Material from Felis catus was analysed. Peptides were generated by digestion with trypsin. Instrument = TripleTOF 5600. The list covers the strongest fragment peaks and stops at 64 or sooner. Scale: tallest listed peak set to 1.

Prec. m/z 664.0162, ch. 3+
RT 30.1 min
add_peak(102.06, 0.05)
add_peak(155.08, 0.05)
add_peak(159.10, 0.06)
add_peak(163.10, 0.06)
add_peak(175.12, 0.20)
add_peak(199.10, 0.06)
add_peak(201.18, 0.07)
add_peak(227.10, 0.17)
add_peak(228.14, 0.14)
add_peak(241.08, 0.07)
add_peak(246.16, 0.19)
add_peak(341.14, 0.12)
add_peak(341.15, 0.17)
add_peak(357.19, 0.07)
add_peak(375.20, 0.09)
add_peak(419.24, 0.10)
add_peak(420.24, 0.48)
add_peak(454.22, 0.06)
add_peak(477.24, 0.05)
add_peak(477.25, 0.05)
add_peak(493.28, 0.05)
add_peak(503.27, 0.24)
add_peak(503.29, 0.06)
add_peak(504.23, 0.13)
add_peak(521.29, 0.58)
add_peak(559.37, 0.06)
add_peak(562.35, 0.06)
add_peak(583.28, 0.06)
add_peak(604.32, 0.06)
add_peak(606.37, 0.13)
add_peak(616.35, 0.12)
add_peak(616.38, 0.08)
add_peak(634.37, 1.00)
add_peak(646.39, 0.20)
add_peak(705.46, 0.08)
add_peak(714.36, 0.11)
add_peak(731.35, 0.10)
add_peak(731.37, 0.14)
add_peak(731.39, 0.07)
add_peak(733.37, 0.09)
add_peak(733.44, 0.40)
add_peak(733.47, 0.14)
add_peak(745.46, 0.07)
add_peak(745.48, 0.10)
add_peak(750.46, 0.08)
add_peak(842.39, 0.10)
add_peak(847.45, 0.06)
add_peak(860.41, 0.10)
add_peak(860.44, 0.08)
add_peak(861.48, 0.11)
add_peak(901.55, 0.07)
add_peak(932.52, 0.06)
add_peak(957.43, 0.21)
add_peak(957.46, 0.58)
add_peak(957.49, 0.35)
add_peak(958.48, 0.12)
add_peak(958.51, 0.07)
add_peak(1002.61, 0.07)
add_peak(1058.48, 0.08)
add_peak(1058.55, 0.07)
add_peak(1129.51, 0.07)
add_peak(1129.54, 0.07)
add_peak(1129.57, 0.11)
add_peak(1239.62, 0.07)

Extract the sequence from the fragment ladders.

A neutral mass of 1989.027 Da follows from the precursor at m/z 664.0162 with charge 3+.

y series, read from the C-terminus, starting from water plus a proton (19.018):
y1 175.12: +156.10 = R
y2 246.16: +71.04 = A
y3 375.20: +129.04 = E
y4 504.23: +129.03 = E
y6 731.37: +227.14 = a gap, perhaps A + R, or L/I + N, or Q + V
y7 860.41: +129.04 = E
y8 957.46: +97.05 = P
y10 1129.54: +172.08 = a gap, perhaps A + T
Going from the last y ion to the whole peptide (MH+): 860.49 = a gap that this step does not resolve

b series read N-terminus first; origin at a proton (1.007):
b1 420.24: +419.23 = D with the terminal +304.21
b2 521.29: +101.05 = T
b3 634.37: +113.08 = L/I
b4 733.44: +99.07 = V
b5 861.48: +128.04 = Q

From these steps alone: [iTRAQ8plex]-DTLVQ[172.08 Da]PE[227.14 Da]EEAR. L stands for leucine or isoleucine, which have the same mass.

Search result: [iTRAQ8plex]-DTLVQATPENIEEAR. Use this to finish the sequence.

172.08 = AT (calculated 172.085)
227.14 = NI (calculated 227.127)
Calculated mass 1989.032 Da; observed 1989.027 Da.

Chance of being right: 99%
Annotated peaks: y1 (175.12) | int. PE (227.10) | y2 (246.16) | y3-H2O (357.19) | y3 (375.20) | b1 (420.24) | int. PENI (454.22) | b2-H2O (503.27) | y4 (504.23) | b2 (521.29) | a3 (606.37) | b3-H2O (616.35) | b3 (634.37) | y6 (731.37) | b4 (733.44) | y7-H2O (842.39) | y7 (860.41) | b5 (861.48) | y8 (957.46) | y10 (1129.54)
Another precursor seems to contribute: [iTRAQ8plex]-NGQEEETGVVSTGLIR/3 at m/z 665.01, with y6 (646.39) | b4 (733.37) | y7 (745.46) | y9 (901.55)